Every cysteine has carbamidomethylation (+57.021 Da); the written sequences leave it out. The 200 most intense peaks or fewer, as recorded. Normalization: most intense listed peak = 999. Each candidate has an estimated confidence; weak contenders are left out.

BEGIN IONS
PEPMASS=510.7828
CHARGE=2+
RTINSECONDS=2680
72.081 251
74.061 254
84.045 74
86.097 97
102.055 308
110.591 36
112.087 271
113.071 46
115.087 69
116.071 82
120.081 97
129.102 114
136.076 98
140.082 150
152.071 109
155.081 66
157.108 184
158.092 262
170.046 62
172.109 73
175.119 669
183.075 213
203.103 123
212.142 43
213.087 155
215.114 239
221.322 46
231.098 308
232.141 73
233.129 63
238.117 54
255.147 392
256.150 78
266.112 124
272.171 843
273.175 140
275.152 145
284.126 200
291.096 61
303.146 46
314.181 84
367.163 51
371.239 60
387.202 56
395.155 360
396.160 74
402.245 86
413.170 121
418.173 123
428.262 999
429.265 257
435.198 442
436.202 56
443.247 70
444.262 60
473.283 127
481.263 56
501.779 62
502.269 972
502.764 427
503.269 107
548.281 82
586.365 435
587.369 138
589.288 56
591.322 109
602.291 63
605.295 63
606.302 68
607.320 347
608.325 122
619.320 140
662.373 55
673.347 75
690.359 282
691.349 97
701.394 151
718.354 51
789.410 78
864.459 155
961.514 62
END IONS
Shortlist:
  RYDLAAVGR, probability 0.99
Modified residues: none | Chemical formula: C44H73N15O13 | Theoretical neutral mass: 1019.5512 Da | Error: -0.2 ppm | Explained intensity: 41% | Bonds covered: 8 of 8 | Protein match: DNA-directed RNA polymerase subunit beta (rpoB, Q04IK6) | Protein positions: 269-277 | Taxon: Streptococcus pneumoniae | Order not fixed by the main ion series: none
Peak identities:
imm. V 72.081
imm. L/I 86.097
imm. R-NH3 112.087
imm. Y 136.076
y1-H2O 157.108
y1-NH3 158.092
y1 175.119
y2-NH3 215.114
y2 232.141
b2-NH3 303.146
y3-NH3 314.181
y4 402.245
b3-NH3 418.173
b3 435.198
b3 13C 436.202
y5 473.283
precursor-H2O 2+ 501.779
precursor-NH3 2+ 502.269
b4 548.281
y6 586.365
y6 13C 587.369
a5 591.322
b5-NH3 602.291
b5 619.320
b6 690.359
y7 701.394
y8 864.459

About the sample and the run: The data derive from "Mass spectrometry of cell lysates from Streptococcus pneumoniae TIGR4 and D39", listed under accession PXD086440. Species listed for the study: Streptococcus pneumoniae TIGR4 and Streptococcus pneumoniae D39. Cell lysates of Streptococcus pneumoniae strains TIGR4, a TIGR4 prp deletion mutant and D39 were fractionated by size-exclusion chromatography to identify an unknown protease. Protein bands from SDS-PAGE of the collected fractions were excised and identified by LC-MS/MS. Sample details: strain: D39; genotype: wild type; material: cell lysate; extract: size-exclusion fractions 4-5, >10 kDa, SDS-PAGE band. The proteins had been digested by trypsin. The peptides were measured on Q Exactive HF.